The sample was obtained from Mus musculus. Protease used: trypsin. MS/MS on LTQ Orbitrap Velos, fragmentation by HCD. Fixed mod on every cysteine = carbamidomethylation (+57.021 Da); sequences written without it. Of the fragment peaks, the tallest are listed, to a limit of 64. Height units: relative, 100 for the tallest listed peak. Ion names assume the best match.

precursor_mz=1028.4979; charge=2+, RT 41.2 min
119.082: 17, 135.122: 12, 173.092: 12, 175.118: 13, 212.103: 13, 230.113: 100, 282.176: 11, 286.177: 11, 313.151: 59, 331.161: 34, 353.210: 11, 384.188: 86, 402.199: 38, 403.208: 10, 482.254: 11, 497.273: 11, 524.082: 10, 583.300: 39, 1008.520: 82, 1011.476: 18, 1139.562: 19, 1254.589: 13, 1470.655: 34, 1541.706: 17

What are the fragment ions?
| m/z | ion |
|---|---|
| 282.176 | y_2+ |
| 353.210 | y_3+ |
| 482.254 | y_4+ |
| 583.300 | y_5+ |
| 1008.520 | y_9+ |
| 1139.562 | y_10+ |
| 1254.589 | y_11+ |
| 1470.655 | y_13+ |
| 1541.706 | y_14+ |
| 230.113 | b_2+ |
| 331.161 | b_3+ |
| 402.199 | b_4+ |
| 135.122 | y_1-H2O+ |
| 212.103 | b_2-H2O+ |
| 313.151 | b_3-H2O+ |
| 384.188 | b_4-H2O+ |
| 497.273 | b_5-H2O+ |
| 173.092 | int. TA |
| 286.177 | int. TAI |

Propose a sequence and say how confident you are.
- TQTAIASEDMPNTLTEAEK[+6.0201] (firm)

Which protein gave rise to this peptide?
Spectrin beta chain, non-erythrocytic 1 (Sptbn1, Q62261), residues 1081 to 1099.

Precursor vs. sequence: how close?
Calculated m/z 1028.4959 implies an error of +1.9 ppm.

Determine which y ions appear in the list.
y2, y3, y4, y5, y9, y10, y11, y13 and y14.